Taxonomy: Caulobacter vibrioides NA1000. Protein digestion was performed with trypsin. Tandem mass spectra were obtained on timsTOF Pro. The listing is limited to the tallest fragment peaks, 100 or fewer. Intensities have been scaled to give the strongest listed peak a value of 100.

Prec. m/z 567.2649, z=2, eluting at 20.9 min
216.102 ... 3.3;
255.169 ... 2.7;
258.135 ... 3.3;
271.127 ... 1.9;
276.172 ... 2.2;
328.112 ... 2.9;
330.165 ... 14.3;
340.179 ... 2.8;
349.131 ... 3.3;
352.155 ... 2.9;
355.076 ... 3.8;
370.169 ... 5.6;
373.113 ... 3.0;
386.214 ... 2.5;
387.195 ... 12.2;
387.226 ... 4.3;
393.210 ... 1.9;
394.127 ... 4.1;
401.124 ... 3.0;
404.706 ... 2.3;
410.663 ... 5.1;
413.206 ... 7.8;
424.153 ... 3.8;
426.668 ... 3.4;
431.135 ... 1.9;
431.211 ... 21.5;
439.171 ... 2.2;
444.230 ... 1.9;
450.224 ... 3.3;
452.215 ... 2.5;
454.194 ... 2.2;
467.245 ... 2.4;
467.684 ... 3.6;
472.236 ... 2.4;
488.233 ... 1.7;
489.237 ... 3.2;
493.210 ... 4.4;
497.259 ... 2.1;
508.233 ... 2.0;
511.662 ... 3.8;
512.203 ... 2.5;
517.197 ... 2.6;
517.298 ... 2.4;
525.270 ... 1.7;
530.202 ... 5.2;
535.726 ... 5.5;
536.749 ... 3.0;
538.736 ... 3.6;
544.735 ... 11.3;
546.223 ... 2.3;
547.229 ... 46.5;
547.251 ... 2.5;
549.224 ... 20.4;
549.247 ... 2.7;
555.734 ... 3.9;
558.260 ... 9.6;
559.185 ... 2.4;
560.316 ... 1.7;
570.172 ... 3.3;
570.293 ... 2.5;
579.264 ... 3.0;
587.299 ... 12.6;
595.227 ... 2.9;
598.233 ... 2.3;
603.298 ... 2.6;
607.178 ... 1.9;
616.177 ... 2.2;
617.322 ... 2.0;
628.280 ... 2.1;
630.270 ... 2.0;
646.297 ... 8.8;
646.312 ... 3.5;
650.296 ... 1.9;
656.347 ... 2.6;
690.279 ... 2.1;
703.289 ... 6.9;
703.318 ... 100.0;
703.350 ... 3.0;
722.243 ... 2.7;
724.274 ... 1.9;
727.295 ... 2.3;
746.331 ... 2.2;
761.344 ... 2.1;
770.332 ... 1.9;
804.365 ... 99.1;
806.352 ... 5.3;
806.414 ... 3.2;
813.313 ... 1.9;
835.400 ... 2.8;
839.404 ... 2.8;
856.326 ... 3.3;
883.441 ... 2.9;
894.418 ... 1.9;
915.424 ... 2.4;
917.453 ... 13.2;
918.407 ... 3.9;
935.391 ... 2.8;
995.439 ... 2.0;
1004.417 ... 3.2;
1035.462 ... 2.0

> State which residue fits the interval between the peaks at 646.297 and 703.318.
The residue mass of glycine (G) is 57.021, which matches the gap of 57.021.

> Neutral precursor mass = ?
1132.515 Da, from (m/z − 1.00728) × 2.

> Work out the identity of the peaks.
y3 at 387.195 | y4 at 547.229 | y5 at 646.297 | y6 at 703.318 | y7 at 804.365 | y8 at 917.453 | b3 at 330.165 | b4 at 431.211 | b5 at 488.233 | b6 at 587.299 | y3-NH3 at 370.169 | y4-NH3 at 530.202 | y5-H2O at 628.280 | y8-H2O++ at 450.224 | y9-NH3++ at 508.233 | b4-H2O at 413.206 | precursor-H2O++ at 558.260

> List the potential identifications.
TDITGVC[+57.0215]PDR
Assignment confidence: confident

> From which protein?
Beta-lactamase class C family protein (CCNA_00255, A0A0H3C4U3), residues 2 to 11.